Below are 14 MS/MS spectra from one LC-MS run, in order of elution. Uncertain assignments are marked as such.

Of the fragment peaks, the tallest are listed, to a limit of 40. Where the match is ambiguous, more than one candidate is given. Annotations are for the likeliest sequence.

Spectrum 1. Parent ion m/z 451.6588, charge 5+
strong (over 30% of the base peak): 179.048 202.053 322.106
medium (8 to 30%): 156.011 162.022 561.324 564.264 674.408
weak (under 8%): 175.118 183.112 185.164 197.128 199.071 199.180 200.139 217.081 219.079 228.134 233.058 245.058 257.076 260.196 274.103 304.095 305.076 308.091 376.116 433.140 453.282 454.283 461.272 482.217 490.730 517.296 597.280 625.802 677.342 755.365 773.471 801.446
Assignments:
  260.196 y2
  454.283 y4
  755.365 y7
  801.446 y15-H2O^2
  199.180 a2
Proposed sequence: IIHRDIKPSNLLVGEDGHIK
Match probability: 0.60

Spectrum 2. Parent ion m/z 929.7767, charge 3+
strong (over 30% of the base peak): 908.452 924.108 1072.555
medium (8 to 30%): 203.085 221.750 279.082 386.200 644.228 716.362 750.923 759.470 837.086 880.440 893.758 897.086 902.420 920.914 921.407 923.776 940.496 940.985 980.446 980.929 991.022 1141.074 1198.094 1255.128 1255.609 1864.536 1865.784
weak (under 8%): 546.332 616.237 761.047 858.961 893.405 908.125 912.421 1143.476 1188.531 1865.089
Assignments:
  759.470 y7
  750.923 y13^2
  858.961 y15^2
  940.496 y16^2
  991.022 y17^2
  1072.555 y18^2
  1141.074 y19^2
  1198.094 y21^2
  1255.128 y22^2
  837.086 y22^3
  279.082 b2
  644.228 b6
  923.776 p-H2O^3
  924.108 p-NH3^3
Proposed sequence: MM(+15.99)NGGHYTYSENRVEKDGLILTSR
Match probability: 0.50
Other contenders: M(+15.99)MNGGHYTYSENRVEKDGLILTSR [0.35]
The doubt is over which residue is modified.

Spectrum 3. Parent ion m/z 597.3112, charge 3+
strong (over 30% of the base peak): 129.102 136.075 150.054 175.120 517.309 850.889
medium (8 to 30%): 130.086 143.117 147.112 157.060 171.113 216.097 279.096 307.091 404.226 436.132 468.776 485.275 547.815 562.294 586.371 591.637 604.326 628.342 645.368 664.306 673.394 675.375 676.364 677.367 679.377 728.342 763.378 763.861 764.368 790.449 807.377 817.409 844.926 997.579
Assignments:
  175.120 y1
  664.306 y5
  763.378 y6
  817.409 y13^2
  628.342 b10^2
  591.637 p-NH3^3
Proposed sequence: RTRLEEEIVEQTMR
Match probability: 0.90

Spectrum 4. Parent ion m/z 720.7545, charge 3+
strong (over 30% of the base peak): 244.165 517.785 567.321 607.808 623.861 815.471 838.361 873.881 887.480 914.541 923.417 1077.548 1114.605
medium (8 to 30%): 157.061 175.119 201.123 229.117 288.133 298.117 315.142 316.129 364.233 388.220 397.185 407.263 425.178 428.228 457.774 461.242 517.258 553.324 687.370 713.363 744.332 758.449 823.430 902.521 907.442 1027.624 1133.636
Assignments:
  244.165 y2
  758.449 y7
  815.471 y8
  914.541 y9
  457.774 y9^2
  1027.624 y10
  229.117 b2
  461.242 b8^2
  517.785 b9^2
  1133.636 b10
  567.321 b10^2
  623.861 b11^2
  201.123 a2
Proposed sequence: LDKAQIHDLVLVGGSTRIPK
Match probability: 0.90

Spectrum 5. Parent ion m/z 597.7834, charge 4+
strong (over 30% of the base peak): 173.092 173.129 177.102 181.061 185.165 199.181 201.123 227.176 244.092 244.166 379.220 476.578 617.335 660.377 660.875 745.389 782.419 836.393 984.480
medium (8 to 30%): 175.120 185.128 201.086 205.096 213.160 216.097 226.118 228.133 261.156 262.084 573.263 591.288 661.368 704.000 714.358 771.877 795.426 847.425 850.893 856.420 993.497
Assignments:
  261.156 y2
  714.358 y11^2
  476.578 y11^3
  771.877 y12^2
  836.393 y13^2
  262.084 b2
Proposed sequence: NM(+15.99)QDLVEDFKNKYEDEINK
Match probability: 0.90

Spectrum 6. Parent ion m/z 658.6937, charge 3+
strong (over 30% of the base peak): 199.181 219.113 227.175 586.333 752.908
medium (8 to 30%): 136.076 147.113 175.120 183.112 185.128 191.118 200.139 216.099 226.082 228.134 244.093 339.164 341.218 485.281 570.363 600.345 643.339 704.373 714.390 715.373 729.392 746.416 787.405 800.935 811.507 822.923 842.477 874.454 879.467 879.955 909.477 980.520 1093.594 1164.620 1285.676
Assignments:
  147.113 y1
  746.416 y7
  909.477 y8
  980.520 y9
  1093.594 y10
  1164.620 y11
  704.373 y14^2
  752.908 y15^2
  874.454 y17^2
  227.175 b2
  341.218 b3
  1285.676 b13
  729.392 y7-NH3
  199.181 a2
  185.128 internal AI
  200.139 internal IN-CO
  216.099 internal NE-CO
  226.082 internal NE-H2O
  228.134 internal IN
  244.093 internal NE
  136.076 imm. Y
Proposed sequence: IINEPTAAAIAYGLDRTGK
Match probability: 0.99

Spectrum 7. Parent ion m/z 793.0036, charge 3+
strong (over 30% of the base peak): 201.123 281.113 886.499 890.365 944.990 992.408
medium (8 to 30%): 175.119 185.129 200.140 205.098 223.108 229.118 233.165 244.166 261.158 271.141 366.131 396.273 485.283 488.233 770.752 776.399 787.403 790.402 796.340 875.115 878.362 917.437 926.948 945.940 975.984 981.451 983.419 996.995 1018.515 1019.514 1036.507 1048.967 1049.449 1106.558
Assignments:
  281.113 y2
  229.118 b2
  796.340 b14^2
  890.365 b16^2
  992.408 b18^2
  1048.967 b19^2
  983.419 b18-H2O^2
  201.123 a2
Proposed sequence: VEAKKEESEESDDDMGFGLFD
Match probability: 0.90

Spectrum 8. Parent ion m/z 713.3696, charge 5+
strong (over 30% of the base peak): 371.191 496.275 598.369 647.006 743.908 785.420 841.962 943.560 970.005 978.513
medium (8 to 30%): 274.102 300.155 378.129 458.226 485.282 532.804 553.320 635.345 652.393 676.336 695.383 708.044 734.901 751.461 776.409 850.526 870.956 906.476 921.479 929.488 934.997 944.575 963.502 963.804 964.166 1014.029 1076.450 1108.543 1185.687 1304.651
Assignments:
  532.804 y9^2
  695.383 y12^2
  743.908 y13^2
  496.275 y13^3
  929.488 y16^2
  963.502 y25^3
  300.155 b3
  734.901 y13-H2O^2
  378.129 internal DFD
Proposed sequence: ALDFDISETRTEVEVEELPPIDHGIPITDRR
Match probability: 0.60

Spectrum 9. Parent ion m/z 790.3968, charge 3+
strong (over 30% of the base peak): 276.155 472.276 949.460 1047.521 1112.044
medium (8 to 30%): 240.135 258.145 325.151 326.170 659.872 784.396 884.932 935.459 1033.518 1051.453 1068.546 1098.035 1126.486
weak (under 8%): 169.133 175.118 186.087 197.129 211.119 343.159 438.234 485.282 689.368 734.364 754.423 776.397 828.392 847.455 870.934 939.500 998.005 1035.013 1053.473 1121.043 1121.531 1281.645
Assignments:
  276.155 y2
  472.276 y4
  659.872 y11^2
  1051.453 b9
  734.364 b12^2
  828.392 b14^2
  884.932 b15^2
  949.460 b16^2
  1047.521 b18^2
  1112.044 b19^2
  258.145 y2-H2O
  211.119 b2-NH3
  784.396 p-H2O^3
  169.133 internal PV-CO
  197.129 internal PV
  326.170 internal EPV
Proposed sequence: ARFEELCSDLFRSTLEPVEK
Match probability: 0.90

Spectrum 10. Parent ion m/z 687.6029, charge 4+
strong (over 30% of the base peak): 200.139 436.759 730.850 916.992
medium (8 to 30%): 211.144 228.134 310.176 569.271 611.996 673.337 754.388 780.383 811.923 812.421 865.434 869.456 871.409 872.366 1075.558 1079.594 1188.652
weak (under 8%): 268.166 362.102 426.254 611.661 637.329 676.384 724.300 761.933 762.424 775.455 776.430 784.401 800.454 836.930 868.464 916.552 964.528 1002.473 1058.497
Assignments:
  436.759 y7^2
  673.337 y11^2
  730.850 y12^2
  780.383 y13^2
  836.930 y14^2
  865.434 y15^2
  676.384 b5
  775.455 b6
  1075.558 b9
  1188.652 b10
  228.134 y4-NH3^2
Proposed sequence: KLTWFVNEGLVDGWDDPRFPTVR
Match probability: 0.90
Probably co-isolated: RHEDGEFWMSFSDFLR/3 at m/z 686.98, with y5 637.329, b6 724.300, y6 784.401, y8 1002.473

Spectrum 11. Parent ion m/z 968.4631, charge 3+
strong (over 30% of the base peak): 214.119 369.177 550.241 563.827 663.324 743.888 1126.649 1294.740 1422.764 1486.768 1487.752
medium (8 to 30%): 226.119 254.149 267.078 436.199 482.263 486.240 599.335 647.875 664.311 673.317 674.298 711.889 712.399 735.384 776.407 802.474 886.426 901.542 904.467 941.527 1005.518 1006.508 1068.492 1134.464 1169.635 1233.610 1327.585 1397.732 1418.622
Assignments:
  802.474 y7
  901.542 y8
  1126.649 y10
  563.827 y10^2
  599.335 y11^2
  1294.740 y12
  647.875 y12^2
  1397.732 y13
  1068.492 b12
Proposed sequence: LLEGDGGPNTGGM(+15.99)GAYCPAPQVSNDLLLK
Match probability: 0.90

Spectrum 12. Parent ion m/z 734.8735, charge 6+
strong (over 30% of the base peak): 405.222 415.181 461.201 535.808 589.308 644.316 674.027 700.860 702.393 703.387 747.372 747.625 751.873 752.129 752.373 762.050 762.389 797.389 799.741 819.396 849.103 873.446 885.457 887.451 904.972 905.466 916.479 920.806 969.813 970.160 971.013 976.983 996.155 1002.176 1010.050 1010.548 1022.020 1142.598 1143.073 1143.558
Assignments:
  535.808 y8^2
  885.457 y14^2
  1142.598 y19^2
  762.050 y19^3
  799.741 y20^3
  920.806 y23^3
  969.813 y24^3
  1002.176 y25^3
  415.181 b4
  819.396 b8
  644.316 b13^2
  700.860 b14^2
  873.446 b17^2
  405.222 internal PGHI
  461.201 internal PFTD
  762.389 internal PEEIRH
Proposed sequence: DGIEPGHIPGTVNIPFTDFLSQEGLEKSPEEIRHLFQEK
Match probability: 0.90

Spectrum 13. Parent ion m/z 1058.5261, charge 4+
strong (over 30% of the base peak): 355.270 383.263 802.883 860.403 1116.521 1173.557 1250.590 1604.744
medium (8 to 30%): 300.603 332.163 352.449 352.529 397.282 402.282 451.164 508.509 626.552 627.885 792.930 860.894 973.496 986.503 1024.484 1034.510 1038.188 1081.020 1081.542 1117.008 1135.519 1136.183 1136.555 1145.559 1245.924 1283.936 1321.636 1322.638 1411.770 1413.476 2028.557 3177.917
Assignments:
  402.282 y3
  973.496 y8
  1136.555 y9
  1250.590 y10
  1321.636 y11
  1604.744 y14
  802.883 y14^2
  860.403 y15^2
  1024.484 y18^2
  1081.020 y19^2
  1116.521 y20^2
  1135.519 y30^3
  1245.924 y33^3
  383.263 b4
  355.270 a4
  332.163 internal LAM(+15.99)
  1322.638 y11+i
Proposed sequence: VLGILAM(+15.99)IDEGETDWKVIAINVDDPDAANYNDINDVKR
Match probability: 0.90

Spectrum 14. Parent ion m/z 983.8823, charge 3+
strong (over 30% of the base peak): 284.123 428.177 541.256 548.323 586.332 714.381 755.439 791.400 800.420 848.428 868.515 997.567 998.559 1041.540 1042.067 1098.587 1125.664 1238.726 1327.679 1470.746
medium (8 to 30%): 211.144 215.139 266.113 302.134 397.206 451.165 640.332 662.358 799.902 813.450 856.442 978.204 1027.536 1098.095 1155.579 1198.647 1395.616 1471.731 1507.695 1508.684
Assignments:
  755.439 y6
  868.515 y7
  997.567 y8
  1125.664 y9
  1238.726 y10
  800.420 b7
  1027.536 b10
  1155.579 b11
  1470.746 b14
  799.902 b15^2
  856.442 b16^2
  1041.540 b19^2
  1098.095 b20^2
  791.400 b15-NH3^2
  978.204 p-NH3^3
  1098.587 b20^2+i
Proposed sequence: SRSVIEQGGIQTVDQLIKELPELLQR
Match probability: 0.90

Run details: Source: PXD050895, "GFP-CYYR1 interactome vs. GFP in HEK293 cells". The specimen is from Homo sapiens. Enzyme used for proteolysis: trypsin. MS instrument: Q Exactive HF-X | fragmentation: HCD.